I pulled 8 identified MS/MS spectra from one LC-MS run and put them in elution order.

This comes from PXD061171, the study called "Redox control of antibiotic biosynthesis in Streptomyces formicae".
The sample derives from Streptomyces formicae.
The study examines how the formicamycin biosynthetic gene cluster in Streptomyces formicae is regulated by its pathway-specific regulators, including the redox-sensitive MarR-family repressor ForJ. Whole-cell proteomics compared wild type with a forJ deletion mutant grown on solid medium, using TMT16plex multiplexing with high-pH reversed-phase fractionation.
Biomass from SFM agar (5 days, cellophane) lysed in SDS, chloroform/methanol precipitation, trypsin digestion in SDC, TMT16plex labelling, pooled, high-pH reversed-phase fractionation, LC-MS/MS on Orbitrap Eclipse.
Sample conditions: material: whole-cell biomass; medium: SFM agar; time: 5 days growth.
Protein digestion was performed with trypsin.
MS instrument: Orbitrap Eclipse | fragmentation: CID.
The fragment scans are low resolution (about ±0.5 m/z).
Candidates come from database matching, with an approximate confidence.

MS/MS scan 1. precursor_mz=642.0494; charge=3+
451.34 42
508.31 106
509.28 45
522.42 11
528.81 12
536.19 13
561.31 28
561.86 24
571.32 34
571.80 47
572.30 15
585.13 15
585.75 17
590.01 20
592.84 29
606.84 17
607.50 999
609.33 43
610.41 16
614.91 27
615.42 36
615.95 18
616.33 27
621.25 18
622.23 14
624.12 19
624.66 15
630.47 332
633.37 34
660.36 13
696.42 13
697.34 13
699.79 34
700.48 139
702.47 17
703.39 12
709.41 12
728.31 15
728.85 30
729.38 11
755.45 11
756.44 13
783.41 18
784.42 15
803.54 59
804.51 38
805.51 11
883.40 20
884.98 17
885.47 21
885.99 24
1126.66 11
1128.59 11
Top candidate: (+304.21)-NIGITPQISSTGK(+304.21)
Match confidence: 90%
Ion assignments:
451.34 42 y1
508.31 106 y2
509.28 45 y2 isotope
522.42 11 unassigned
528.81 12 unassigned
536.19 13 unassigned
561.31 28 unassigned
561.86 24 unassigned
571.32 34 unassigned
571.80 47 unassigned
572.30 15 unassigned
585.13 15 unassigned
585.75 17 unassigned
590.01 20 unassigned
592.84 29 unassigned
606.84 17 unassigned
607.50 999 unassigned
609.33 43 y3
610.41 16 y3 isotope
614.91 27 b9++
615.42 36 unassigned
615.95 18 unassigned
616.33 27 unassigned
621.25 18 unassigned
622.23 14 unassigned
624.12 19 unassigned
624.66 15 unassigned
630.47 332 unassigned
633.37 34 unassigned
660.36 13 unassigned
696.42 13 unassigned
697.34 13 unassigned
699.79 34 unassigned
700.48 139 unassigned
702.47 17 unassigned
703.39 12 unassigned
709.41 12 unassigned
728.31 15 unassigned
728.85 30 unassigned
729.38 11 unassigned
755.45 11 unassigned
756.44 13 unassigned
783.41 18 unassigned
784.42 15 unassigned
803.54 59 b5
804.51 38 b5 isotope
805.51 11 unassigned
883.40 20 unassigned
884.98 17 unassigned
885.47 21 unassigned
885.99 24 unassigned
1126.66 11 unassigned
1128.59 11 unassigned

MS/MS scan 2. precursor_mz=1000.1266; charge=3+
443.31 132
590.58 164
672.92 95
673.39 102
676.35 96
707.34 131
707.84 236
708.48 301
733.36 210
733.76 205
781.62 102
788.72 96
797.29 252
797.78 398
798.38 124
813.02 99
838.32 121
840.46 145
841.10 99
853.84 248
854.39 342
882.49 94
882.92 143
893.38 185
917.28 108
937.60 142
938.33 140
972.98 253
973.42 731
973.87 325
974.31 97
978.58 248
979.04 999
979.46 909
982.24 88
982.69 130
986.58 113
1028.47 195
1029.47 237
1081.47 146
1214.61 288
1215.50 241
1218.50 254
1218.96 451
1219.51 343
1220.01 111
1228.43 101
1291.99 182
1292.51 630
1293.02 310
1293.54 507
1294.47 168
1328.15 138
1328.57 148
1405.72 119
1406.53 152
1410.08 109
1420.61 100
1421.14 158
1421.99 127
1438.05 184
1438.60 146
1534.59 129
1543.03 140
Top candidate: (+304.21)-FVC(+57.02)TTDADHNQIGSFYTGAM(+15.99)SEAR
Match confidence: 90%
Ion assignments:
443.31 132 unassigned
590.58 164 unassigned
672.92 95 unassigned
673.39 102 unassigned
676.35 96 b9++
707.34 131 unassigned
707.84 236 unassigned
708.48 301 unassigned
733.36 210 b10++
733.76 205 unassigned
781.62 102 unassigned
788.72 96 unassigned
797.29 252 unassigned
797.78 398 b11++
798.38 124 unassigned
813.02 99 unassigned
838.32 121 y8
840.46 145 unassigned
841.10 99 unassigned
853.84 248 unassigned
854.39 342 b12++
882.49 94 unassigned
882.92 143 b13++
893.38 185 y16++
917.28 108 unassigned
937.60 142 unassigned
938.33 140 unassigned
972.98 253 unassigned
973.42 731 unassigned
973.87 325 unassigned
974.31 97 unassigned
978.58 248 unassigned
979.04 999 unassigned
979.46 909 unassigned
982.24 88 unassigned
982.69 130 unassigned
986.58 113 unassigned
1028.47 195 b6
1029.47 237 unassigned
1081.47 146 b7-H2O or b16++
1214.61 288 b8
1215.50 241 b8 isotope
1218.50 254 y11-NH3
1218.96 451 unassigned
1219.51 343 unassigned
1220.01 111 unassigned
1228.43 101 unassigned
1291.99 182 unassigned
1292.51 630 y12
1293.02 310 unassigned
1293.54 507 unassigned
1294.47 168 unassigned
1328.15 138 unassigned
1328.57 148 unassigned
1405.72 119 y13
1406.53 152 unassigned
1410.08 109 unassigned
1420.61 100 unassigned
1421.14 158 unassigned
1421.99 127 unassigned
1438.05 184 unassigned
1438.60 146 unassigned
1534.59 129 unassigned
1543.03 140 unassigned

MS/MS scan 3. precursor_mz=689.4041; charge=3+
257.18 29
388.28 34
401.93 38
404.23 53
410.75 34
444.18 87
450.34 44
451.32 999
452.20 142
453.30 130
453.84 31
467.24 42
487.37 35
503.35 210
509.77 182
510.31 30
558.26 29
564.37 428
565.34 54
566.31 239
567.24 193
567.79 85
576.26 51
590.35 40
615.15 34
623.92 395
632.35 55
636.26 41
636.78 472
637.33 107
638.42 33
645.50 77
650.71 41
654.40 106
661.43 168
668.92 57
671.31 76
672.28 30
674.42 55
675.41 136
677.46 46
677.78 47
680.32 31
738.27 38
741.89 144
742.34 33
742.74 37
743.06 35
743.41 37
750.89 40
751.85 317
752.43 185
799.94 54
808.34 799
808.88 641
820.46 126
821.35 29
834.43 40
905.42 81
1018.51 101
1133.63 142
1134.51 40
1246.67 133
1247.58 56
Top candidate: (+304.21)-ALEDTALDLQQLK(+304.21)
Match confidence: 99%
Ion assignments:
257.18 29 unassigned
388.28 34 unassigned
401.93 38 unassigned
404.23 53 unassigned
410.75 34 y4++
444.18 87 b6-H2O++
450.34 44 unassigned
451.32 999 y1
452.20 142 y1 isotope
453.30 130 unassigned
453.84 31 unassigned
467.24 42 y5++
487.37 35 unassigned
503.35 210 unassigned
509.77 182 b7++
510.31 30 unassigned
558.26 29 b8-H2O++
564.37 428 y2
565.34 54 y2 isotope
566.31 239 unassigned
567.24 193 unassigned
567.79 85 b8++
576.26 51 unassigned
590.35 40 a3
615.15 34 unassigned
623.92 395 b9++
632.35 55 unassigned
636.26 41 unassigned
636.78 472 unassigned
637.33 107 unassigned
638.42 33 unassigned
645.50 77 unassigned
650.71 41 unassigned
654.40 106 unassigned
661.43 168 unassigned
668.92 57 unassigned
671.31 76 unassigned
672.28 30 unassigned
674.42 55 y3-H2O
675.41 136 y3-NH3
677.46 46 unassigned
677.78 47 unassigned
680.32 31 unassigned
738.27 38 unassigned
741.89 144 unassigned
742.34 33 unassigned
742.74 37 unassigned
743.06 35 unassigned
743.41 37 unassigned
750.89 40 unassigned
751.85 317 b11++
752.43 185 unassigned
799.94 54 unassigned
808.34 799 b12++
808.88 641 unassigned
820.46 126 y4
821.35 29 y4 isotope
834.43 40 b5
905.42 81 b6
1018.51 101 b7
1133.63 142 b8
1134.51 40 b8 isotope
1246.67 133 b9
1247.58 56 b9 isotope

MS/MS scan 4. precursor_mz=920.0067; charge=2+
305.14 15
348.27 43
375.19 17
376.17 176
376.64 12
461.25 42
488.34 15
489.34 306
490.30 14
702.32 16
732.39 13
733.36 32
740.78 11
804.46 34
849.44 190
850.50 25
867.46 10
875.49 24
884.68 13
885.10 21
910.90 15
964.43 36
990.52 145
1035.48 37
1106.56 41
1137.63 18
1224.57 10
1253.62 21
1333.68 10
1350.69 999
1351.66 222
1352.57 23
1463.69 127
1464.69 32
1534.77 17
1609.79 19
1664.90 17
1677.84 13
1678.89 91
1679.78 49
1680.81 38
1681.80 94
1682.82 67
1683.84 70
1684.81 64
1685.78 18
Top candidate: (+304.21)-AIPFAADFSQQIAR
Match confidence: 99%
Ion assignments:
305.14 15 unassigned
348.27 43 a1
375.19 17 unassigned
376.17 176 b1
376.64 12 unassigned
461.25 42 a2
488.34 15 unassigned
489.34 306 b2
490.30 14 b2 isotope
702.32 16 y6
732.39 13 unassigned
733.36 32 b4
740.78 11 unassigned
804.46 34 b5
849.44 190 y7
850.50 25 y7 isotope
867.46 10 unassigned
875.49 24 b6
884.68 13 unassigned
885.10 21 unassigned
910.90 15 unassigned
964.43 36 y8
990.52 145 b7
1035.48 37 y9
1106.56 41 y10
1137.63 18 b8
1224.57 10 b9
1253.62 21 y11
1333.68 10 unassigned
1350.69 999 y12
1351.66 222 y12 isotope
1352.57 23 unassigned
1463.69 127 y13
1464.69 32 y13 isotope
1534.77 17 unassigned
1609.79 19 unassigned
1664.90 17 b13
1677.84 13 unassigned
1678.89 91 unassigned
1679.78 49 unassigned
1680.81 38 unassigned
1681.80 94 unassigned
1682.82 67 unassigned
1683.84 70 unassigned
1684.81 64 unassigned
1685.78 18 unassigned

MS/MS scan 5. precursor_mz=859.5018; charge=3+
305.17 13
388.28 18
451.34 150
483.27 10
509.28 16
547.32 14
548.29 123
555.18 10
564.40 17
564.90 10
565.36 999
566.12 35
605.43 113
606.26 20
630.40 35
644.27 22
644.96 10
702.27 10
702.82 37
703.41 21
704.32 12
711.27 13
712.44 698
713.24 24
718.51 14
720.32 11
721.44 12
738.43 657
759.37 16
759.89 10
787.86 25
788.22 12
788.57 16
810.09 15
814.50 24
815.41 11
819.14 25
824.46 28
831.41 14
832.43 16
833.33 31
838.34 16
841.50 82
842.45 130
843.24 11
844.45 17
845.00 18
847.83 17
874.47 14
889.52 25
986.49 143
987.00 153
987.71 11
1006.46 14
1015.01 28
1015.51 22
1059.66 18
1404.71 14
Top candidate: (+304.21)-NSVAVVTDGSAVLGLGNIGPK(+304.21)
Match confidence: 90%
Ion assignments:
305.17 13 unassigned
388.28 18 unassigned
451.34 150 y1
483.27 10 unassigned
509.28 16 unassigned
547.32 14 unassigned
548.29 123 y2
555.18 10 unassigned
564.40 17 unassigned
564.90 10 unassigned
565.36 999 b9-H2O++
566.12 35 unassigned
605.43 113 y3
606.26 20 y3 isotope
630.40 35 unassigned
644.27 22 b11-H2O++
644.96 10 unassigned
702.27 10 unassigned
702.82 37 b12++
703.41 21 unassigned
704.32 12 unassigned
711.27 13 unassigned
712.44 698 unassigned
713.24 24 unassigned
718.51 14 unassigned
720.32 11 unassigned
721.44 12 unassigned
738.43 657 unassigned
759.37 16 unassigned
759.89 10 unassigned
787.86 25 b14++
788.22 12 unassigned
788.57 16 unassigned
810.09 15 unassigned
814.50 24 y5-H2O
815.41 11 y5-H2O isotope
819.14 25 unassigned
824.46 28 unassigned
831.41 14 unassigned
832.43 16 unassigned
833.33 31 unassigned
838.34 16 unassigned
841.50 82 unassigned
842.45 130 unassigned
843.24 11 unassigned
844.45 17 unassigned
845.00 18 unassigned
847.83 17 unassigned
874.47 14 unassigned
889.52 25 y6
986.49 143 b18++ or y18++
987.00 153 unassigned
987.71 11 unassigned
1006.46 14 unassigned
1015.01 28 b19++
1015.51 22 unassigned
1059.66 18 unassigned
1404.71 14 unassigned

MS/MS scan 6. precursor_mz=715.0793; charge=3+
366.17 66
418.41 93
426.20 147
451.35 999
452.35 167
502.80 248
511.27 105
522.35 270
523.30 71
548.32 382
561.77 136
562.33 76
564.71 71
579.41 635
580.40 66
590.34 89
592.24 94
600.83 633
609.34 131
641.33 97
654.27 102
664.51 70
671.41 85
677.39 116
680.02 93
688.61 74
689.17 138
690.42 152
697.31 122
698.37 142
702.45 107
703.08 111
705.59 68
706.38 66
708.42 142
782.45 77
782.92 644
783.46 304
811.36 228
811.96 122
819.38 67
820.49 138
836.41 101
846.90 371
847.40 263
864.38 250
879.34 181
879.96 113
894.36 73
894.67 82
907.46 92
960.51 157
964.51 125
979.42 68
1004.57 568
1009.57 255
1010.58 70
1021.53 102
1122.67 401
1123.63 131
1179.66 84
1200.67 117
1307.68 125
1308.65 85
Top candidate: (+304.21)-ILSYLDIGQQEGAK(+304.21)
Match confidence: 99%
Ion assignments:
366.17 66 unassigned
418.41 93 b1
426.20 147 unassigned
451.35 999 y1
452.35 167 y1 isotope
502.80 248 unassigned
511.27 105 y7++
522.35 270 y2
523.30 71 y2 isotope
548.32 382 unassigned
561.77 136 b7++
562.33 76 unassigned
564.71 71 unassigned
579.41 635 y3
580.40 66 y3 isotope
590.34 89 b8++ or a3
592.24 94 unassigned
600.83 633 unassigned
609.34 131 unassigned
641.33 97 unassigned
654.27 102 b9++
664.51 70 unassigned
671.41 85 unassigned
677.39 116 unassigned
680.02 93 unassigned
688.61 74 unassigned
689.17 138 unassigned
690.42 152 y4-H2O
697.31 122 unassigned
698.37 142 unassigned
702.45 107 unassigned
703.08 111 unassigned
705.59 68 unassigned
706.38 66 unassigned
708.42 142 y4
782.45 77 unassigned
782.92 644 b11++
783.46 304 unassigned
811.36 228 b12++
811.96 122 unassigned
819.38 67 y5-NH3
820.49 138 unassigned
836.41 101 y5
846.90 371 b13++
847.40 263 unassigned
864.38 250 unassigned
879.34 181 unassigned
879.96 113 unassigned
894.36 73 unassigned
894.67 82 b5
907.46 92 unassigned
960.51 157 unassigned
964.51 125 y6
979.42 68 unassigned
1004.57 568 y7-NH3
1009.57 255 b6
1010.58 70 b6 isotope
1021.53 102 y7
1122.67 401 b7
1123.63 131 b7 isotope
1179.66 84 b8
1200.67 117 unassigned
1307.68 125 b9
1308.65 85 b9 isotope

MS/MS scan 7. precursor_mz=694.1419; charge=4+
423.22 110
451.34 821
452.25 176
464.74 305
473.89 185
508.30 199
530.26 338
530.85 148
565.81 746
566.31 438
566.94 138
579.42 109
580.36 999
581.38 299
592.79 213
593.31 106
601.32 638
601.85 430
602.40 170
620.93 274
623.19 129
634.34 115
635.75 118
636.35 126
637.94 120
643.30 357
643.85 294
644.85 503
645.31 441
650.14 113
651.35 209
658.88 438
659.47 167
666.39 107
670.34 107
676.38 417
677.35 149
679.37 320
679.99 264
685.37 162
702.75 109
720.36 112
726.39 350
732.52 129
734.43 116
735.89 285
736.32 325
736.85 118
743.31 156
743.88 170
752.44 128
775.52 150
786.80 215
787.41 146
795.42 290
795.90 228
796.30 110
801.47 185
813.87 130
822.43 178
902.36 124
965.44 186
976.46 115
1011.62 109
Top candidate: (+304.21)-DVNLTVLAASSLTDVFATAEK(+304.21)
Match confidence: 90%
Ion assignments:
423.22 110 unassigned
451.34 821 y1
452.25 176 y1 isotope
464.74 305 unassigned
473.89 185 unassigned
508.30 199 unassigned
530.26 338 unassigned
530.85 148 unassigned
565.81 746 unassigned
566.31 438 unassigned
566.94 138 unassigned
579.42 109 unassigned
580.36 999 y2
581.38 299 y2 isotope
592.79 213 unassigned
593.31 106 unassigned
601.32 638 unassigned
601.85 430 unassigned
602.40 170 unassigned
620.93 274 unassigned
623.19 129 unassigned
634.34 115 unassigned
635.75 118 unassigned
636.35 126 unassigned
637.94 120 unassigned
643.30 357 unassigned
643.85 294 unassigned
644.85 503 b10++
645.31 441 unassigned
650.14 113 unassigned
651.35 209 y3
658.88 438 unassigned
659.47 167 unassigned
666.39 107 unassigned
670.34 107 unassigned
676.38 417 unassigned
677.35 149 unassigned
679.37 320 b11-H2O++
679.99 264 unassigned
685.37 162 unassigned
702.75 109 unassigned
720.36 112 unassigned
726.39 350 unassigned
732.52 129 unassigned
734.43 116 y4-H2O or y11-H2O++
735.89 285 unassigned
736.32 325 unassigned
736.85 118 unassigned
743.31 156 unassigned
743.88 170 unassigned
752.44 128 y4
775.52 150 unassigned
786.80 215 unassigned
787.41 146 unassigned
795.42 290 b13++
795.90 228 unassigned
796.30 110 unassigned
801.47 185 unassigned
813.87 130 unassigned
822.43 178 y13++
902.36 124 unassigned
965.44 186 unassigned
976.46 115 unassigned
1011.62 109 b17++

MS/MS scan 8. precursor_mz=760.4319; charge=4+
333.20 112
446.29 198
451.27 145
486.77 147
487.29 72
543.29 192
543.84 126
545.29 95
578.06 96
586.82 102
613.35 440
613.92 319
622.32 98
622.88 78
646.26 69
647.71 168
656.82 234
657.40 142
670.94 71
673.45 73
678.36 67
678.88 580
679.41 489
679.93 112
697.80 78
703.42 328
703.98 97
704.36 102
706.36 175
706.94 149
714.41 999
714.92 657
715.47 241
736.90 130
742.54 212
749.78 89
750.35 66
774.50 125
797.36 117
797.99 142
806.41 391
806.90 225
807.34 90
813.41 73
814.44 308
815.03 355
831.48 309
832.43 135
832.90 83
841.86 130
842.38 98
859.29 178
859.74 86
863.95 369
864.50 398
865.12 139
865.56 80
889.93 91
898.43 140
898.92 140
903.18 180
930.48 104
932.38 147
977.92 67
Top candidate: (+304.21)-TPVALDAISAIAAEVPDAVVGAGTVISAR
Match confidence: 99%
Ion assignments:
333.20 112 y3
446.29 198 y4
451.27 145 unassigned
486.77 147 unassigned
487.29 72 unassigned
543.29 192 unassigned
543.84 126 unassigned
545.29 95 y5
578.06 96 unassigned
586.82 102 unassigned
613.35 440 unassigned
613.92 319 unassigned
622.32 98 unassigned
622.88 78 unassigned
646.26 69 y6
647.71 168 unassigned
656.82 234 y14++
657.40 142 unassigned
670.94 71 unassigned
673.45 73 b4
678.36 67 unassigned
678.88 580 unassigned
679.41 489 unassigned
679.93 112 unassigned
697.80 78 unassigned
703.42 328 y7
703.98 97 unassigned
704.36 102 unassigned
706.36 175 y15++
706.94 149 unassigned
714.41 999 unassigned
714.92 657 unassigned
715.47 241 unassigned
736.90 130 unassigned
742.54 212 unassigned
749.78 89 unassigned
750.35 66 unassigned
774.50 125 y8
797.36 117 unassigned
797.99 142 unassigned
806.41 391 y17++
806.90 225 unassigned
807.34 90 unassigned
813.41 73 y9-H2O
814.44 308 b14++
815.03 355 unassigned
831.48 309 y9
832.43 135 y9 isotope
832.90 83 unassigned
841.86 130 y18++
842.38 98 unassigned
859.29 178 unassigned
859.74 86 unassigned
863.95 369 unassigned
864.50 398 b15++
865.12 139 unassigned
865.56 80 unassigned
889.93 91 unassigned
898.43 140 y19++
898.92 140 unassigned
903.18 180 unassigned
930.48 104 y10
932.38 147 unassigned
977.92 67 y21++